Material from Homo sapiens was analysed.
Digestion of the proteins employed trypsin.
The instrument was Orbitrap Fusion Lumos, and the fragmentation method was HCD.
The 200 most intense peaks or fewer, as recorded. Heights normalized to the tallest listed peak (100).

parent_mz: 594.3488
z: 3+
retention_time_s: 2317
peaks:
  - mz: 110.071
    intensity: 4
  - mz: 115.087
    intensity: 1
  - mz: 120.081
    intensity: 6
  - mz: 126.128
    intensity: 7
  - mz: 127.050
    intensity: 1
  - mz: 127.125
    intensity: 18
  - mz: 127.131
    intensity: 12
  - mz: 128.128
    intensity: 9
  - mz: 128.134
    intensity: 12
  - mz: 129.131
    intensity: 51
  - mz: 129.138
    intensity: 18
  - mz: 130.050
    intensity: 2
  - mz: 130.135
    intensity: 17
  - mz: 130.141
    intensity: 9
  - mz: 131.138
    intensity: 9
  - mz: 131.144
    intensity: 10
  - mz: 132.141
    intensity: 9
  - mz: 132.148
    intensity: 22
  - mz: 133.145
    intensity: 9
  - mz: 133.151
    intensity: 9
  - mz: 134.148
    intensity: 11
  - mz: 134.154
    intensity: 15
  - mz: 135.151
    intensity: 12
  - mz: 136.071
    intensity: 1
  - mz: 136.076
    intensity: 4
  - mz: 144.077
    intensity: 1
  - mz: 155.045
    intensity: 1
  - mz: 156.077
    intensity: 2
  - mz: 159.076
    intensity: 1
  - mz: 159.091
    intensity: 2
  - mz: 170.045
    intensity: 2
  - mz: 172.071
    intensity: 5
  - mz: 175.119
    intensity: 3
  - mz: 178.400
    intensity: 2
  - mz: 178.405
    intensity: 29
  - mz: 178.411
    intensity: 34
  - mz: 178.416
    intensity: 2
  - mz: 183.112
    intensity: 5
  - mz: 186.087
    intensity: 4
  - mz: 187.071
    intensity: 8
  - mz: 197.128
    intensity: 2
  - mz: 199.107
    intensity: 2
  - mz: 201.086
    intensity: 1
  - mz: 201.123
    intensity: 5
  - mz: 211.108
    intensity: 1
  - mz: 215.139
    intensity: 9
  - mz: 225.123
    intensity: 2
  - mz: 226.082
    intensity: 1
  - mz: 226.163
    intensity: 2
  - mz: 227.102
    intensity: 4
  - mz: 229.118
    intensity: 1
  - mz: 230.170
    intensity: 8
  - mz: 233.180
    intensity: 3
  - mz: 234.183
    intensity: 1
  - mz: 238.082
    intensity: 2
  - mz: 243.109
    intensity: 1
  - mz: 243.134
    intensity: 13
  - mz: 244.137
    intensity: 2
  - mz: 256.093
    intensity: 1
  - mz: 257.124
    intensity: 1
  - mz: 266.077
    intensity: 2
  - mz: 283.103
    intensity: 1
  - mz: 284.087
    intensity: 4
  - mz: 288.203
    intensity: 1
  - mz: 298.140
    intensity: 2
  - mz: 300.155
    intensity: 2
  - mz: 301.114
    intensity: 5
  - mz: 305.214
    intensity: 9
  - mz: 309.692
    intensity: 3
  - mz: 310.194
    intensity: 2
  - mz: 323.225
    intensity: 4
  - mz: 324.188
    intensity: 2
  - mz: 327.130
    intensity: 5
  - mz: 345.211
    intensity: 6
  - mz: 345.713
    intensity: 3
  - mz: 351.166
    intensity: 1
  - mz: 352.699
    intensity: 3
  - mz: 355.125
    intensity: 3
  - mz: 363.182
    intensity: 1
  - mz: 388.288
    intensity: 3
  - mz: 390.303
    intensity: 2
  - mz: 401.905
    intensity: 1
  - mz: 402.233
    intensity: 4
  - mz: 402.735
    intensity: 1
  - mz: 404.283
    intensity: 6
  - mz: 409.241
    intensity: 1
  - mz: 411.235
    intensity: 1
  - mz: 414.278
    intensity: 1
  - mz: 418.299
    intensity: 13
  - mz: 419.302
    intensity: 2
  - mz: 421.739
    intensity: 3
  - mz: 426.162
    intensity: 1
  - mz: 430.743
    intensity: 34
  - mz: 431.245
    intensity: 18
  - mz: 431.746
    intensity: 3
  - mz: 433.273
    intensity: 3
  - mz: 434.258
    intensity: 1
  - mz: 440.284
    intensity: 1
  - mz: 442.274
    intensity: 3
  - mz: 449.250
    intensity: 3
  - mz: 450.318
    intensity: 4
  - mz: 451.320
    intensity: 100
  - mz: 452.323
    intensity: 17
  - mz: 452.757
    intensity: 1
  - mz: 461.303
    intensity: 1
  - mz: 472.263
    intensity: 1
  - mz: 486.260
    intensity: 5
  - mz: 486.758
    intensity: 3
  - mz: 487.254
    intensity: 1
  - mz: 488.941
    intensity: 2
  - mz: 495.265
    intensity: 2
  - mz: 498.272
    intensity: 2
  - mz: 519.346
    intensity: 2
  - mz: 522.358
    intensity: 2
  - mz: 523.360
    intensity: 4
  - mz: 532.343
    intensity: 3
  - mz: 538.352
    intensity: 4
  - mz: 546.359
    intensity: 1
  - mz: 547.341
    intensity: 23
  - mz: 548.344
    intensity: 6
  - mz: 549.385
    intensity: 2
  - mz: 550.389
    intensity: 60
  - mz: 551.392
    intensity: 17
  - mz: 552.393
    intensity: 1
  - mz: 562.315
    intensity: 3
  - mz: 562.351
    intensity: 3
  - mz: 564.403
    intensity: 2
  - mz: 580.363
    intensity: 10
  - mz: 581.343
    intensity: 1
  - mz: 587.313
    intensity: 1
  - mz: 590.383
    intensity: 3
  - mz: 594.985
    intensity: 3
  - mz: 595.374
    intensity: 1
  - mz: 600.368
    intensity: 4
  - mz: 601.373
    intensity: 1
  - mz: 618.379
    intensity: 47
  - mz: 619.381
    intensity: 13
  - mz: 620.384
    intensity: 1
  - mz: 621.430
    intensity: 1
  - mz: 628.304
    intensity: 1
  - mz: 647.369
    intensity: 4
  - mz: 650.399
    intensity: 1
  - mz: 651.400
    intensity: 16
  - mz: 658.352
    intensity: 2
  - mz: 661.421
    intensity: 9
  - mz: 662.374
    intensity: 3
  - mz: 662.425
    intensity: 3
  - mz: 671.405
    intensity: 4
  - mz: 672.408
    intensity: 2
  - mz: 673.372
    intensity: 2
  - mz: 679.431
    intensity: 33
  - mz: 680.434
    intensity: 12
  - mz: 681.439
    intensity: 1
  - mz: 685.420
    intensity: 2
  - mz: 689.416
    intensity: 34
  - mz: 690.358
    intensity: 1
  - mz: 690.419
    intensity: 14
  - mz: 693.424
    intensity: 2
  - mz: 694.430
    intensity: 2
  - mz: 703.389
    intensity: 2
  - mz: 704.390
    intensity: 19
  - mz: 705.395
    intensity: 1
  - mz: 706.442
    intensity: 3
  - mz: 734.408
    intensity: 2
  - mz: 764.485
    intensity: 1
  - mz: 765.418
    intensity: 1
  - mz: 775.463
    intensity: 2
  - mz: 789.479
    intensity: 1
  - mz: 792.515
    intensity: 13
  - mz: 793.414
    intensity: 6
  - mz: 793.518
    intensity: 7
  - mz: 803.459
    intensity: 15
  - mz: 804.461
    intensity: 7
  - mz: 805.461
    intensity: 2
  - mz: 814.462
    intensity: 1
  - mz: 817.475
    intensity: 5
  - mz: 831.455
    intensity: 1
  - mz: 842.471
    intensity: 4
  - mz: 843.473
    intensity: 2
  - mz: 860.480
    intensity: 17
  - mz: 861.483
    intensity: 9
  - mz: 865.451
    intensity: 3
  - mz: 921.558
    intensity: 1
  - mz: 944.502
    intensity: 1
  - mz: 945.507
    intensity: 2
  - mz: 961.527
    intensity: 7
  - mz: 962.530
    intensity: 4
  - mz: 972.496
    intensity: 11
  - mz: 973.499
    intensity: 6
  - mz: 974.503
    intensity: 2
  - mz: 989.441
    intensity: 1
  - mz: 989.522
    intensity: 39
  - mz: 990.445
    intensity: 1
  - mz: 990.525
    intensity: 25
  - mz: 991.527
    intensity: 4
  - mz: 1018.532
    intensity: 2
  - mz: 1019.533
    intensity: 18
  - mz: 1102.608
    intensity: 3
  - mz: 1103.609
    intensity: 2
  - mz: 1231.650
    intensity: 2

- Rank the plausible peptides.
  1. (tmtpro)-LEAANGELEVK(tmtpro), high

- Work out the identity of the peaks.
  reporter ion	126.128
reporter ion	127.125
reporter ion	127.131
reporter ion	128.128
reporter ion	128.134
reporter ion	129.131
reporter ion	129.138
reporter ion	130.135
reporter ion	130.141
reporter ion	131.138
reporter ion	131.144
reporter ion	132.141
reporter ion	132.148
reporter ion	133.145
reporter ion	133.151
reporter ion	134.148
reporter ion	134.154
reporter ion	135.151
NG-CO internal	144.077
GE-CO internal	159.076
NG internal	172.071
AN internal	186.087
GE internal	187.071
EA internal	201.086
EV-CO internal	201.123
EV-H2O internal	211.108
EL-CO internal	215.139
EL-H2O internal	225.123
y1++	226.163
EV internal	229.118
ANG internal	243.109
EL internal	243.134
EL internal iso1	244.137
AAN internal	257.124
NGE-H2O internal	283.103
GEL internal	300.155
NGE internal	301.114
intact tag	305.214
a1	390.303
b1	418.299
b1 iso1	419.302
y1	451.320
y1 iso1	452.323
a2	519.346
b2	547.341
b2 iso1	548.344
y2	550.389
y2 iso1	551.392
y2 iso2	552.393
a3	590.383
b3-H2O	600.368
b3-H2O iso1	601.373
b3	618.379
b3 iso1	619.381
b3 iso2	620.384
y3-H2O	661.421
y3-H2O iso1	662.425
b4-H2O	671.405
b4-H2O iso1	672.408
y10-H2O++	673.372
y3	679.431
y3 iso1	680.434
y3 iso2	681.439
b4	689.416
b4 iso1	690.419
a5	775.463
y4	792.515
y4 iso1	793.518
b5	803.459
b5 iso1	804.461
b5 iso2	805.461
b6-H2O	842.471
b6-H2O iso1	843.473
b6	860.480
b6 iso1	861.483
y5	921.558
a7	961.527
a7 iso1	962.530
b7-NH3	972.496
b7-NH3 iso1	973.499
b7-NH3 iso2	974.503
b7	989.522
b7 iso1	990.525
b7 iso2	991.527
b8	1102.608
b8 iso1	1103.609
b9	1231.650

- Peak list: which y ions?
  y1, y2, y3, y4 and y5.

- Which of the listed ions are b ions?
  b1, b2, b3, b4, b5, b6, b7, b8 and b9.